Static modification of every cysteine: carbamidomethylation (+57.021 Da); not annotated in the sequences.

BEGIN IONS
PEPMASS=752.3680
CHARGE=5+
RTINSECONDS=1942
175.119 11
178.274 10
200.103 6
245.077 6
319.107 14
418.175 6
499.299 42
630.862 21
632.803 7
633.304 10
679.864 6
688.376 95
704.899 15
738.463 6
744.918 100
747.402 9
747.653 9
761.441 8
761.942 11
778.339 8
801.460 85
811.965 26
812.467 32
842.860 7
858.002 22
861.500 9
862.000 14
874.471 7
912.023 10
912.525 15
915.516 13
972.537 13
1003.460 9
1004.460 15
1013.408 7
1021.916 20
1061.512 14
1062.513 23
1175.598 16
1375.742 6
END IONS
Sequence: GNM(ox)VVLVHDSGDAEDEENDILLN(deam)GLSHQSHLILR as its M+1 isotope
Certainty: fairly confident
Other candidates: none found
Explained intensity: 59%
Bond coverage: 13 of 33
Precursor neutral mass: 3756.804 Da (M+1 peak)
Order not shown by the fragments: G1-M3, V5-D15, G24-Q28, S29-L33
Fragment matches: 175.119 = y1 +R; 738.463 = y6; 630.862 = y11 2+; 1375.742 = y12 +N(deam); 688.376 = y12 2+; 744.918 = y13 2+ +L; 801.460 = y14 2+ +L; 858.002 = y15 2+ +I; 915.516 = y16 2+ +D; 972.537 = y17 2+ +N; 319.107 = b3 +GNM(ox); 418.175 = b4 +V; 778.339 = b15 2+; 842.860 = b16 2+ +E; 1021.916 = b19 2+ +END; 679.864 = y12-NH3 2+; 1013.408 = b19-NH3 2+; 245.077 = internal ED

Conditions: Enzyme used for proteolysis: trypsin. Mass spectrometer: Orbitrap Fusion Lumos.